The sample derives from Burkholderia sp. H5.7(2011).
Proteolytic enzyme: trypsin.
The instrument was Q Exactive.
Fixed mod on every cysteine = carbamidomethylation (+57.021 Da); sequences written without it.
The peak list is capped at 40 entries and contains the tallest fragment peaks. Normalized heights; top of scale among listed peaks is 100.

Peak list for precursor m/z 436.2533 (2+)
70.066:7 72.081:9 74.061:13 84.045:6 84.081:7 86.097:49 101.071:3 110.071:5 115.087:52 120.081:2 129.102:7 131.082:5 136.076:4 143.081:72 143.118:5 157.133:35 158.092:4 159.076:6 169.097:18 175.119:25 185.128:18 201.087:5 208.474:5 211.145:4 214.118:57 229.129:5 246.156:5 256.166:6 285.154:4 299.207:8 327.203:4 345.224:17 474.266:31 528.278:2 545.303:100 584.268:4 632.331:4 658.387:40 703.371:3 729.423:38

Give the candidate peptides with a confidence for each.
AAALAEVAR - 99%

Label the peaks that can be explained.
175.119 y1
246.156 y2
345.224 y3
474.266 y4
545.303 y5
658.387 y6
729.423 y7
143.081 b2
214.118 b3
327.203 b4
158.092 y1-NH3
229.129 y2-NH3
528.278 y5-NH3
115.087 a2
299.207 a4
157.133 internal-AL-CO
185.128 internal-AL
201.087 internal-AE
256.166 internal-AAL
72.081 immonium V
84.045 immonium E-H2O
86.097 immonium L/I

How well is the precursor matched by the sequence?
Taking 436.2534 as the calculated m/z, the error equals -0.3 ppm.

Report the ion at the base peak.
The annotation at m/z 545.303 is y5, which stands for the last 5 residues (AEVAR), charge 1+.

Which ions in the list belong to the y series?
y1, y2, y3, y4, y5, y6 and y7.

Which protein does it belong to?
NAD-glutamate dehydrogenase (DPR02_20510, A0AAQ0FAB9, Burkholderia cepacia), residues 1537 to 1545; number of other genes with the same peptide: 9.